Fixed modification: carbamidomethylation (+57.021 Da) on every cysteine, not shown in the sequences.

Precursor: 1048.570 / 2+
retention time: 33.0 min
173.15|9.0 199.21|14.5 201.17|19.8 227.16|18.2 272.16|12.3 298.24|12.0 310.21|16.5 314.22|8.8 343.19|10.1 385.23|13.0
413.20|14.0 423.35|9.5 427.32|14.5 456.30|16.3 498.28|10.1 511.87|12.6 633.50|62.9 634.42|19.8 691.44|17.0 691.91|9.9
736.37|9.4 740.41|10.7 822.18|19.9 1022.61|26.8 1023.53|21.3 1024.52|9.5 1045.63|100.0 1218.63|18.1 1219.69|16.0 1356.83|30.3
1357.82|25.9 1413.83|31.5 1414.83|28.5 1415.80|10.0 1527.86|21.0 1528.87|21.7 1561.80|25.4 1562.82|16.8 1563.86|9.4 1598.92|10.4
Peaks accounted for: y2 310.21; y3 423.35; y5 633.50; y9 1045.63; y12 1356.83; y13 1413.83; y14 1527.86; y15 1598.92; b2 227.16; b3 298.24; b4 427.32; b5 498.28; b8 740.41; a2 199.21; y5 13C 634.42; y12 13C 1357.82; y13 13C 1414.83; y14 13C 1528.87
Suggested sequence: IIAEAANGPTLPEADPIIYK
ID confidence: firm
Modified residues: none | Molecular formula: C96H154N22O30 | Theoretical neutral mass: 2095.1201 Da | Bonds covered: 11 of 19 | Taxon: Nitrosopumilus maritimus | Measured neutral mass: 2095.125 Da

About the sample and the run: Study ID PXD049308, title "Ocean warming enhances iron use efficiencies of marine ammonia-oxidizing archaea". This one is from Nitrosopumilus maritimus SCM1. Experimental condition: strain: SCM1; material: whole cells; medium: trace metal clean medium with 1 mM ammonia. Enzyme: trypsin. What were the spectra measured on? Orbitrap Fusion. Fragments were measured at unit resolution, so match them within 0.5 m/z.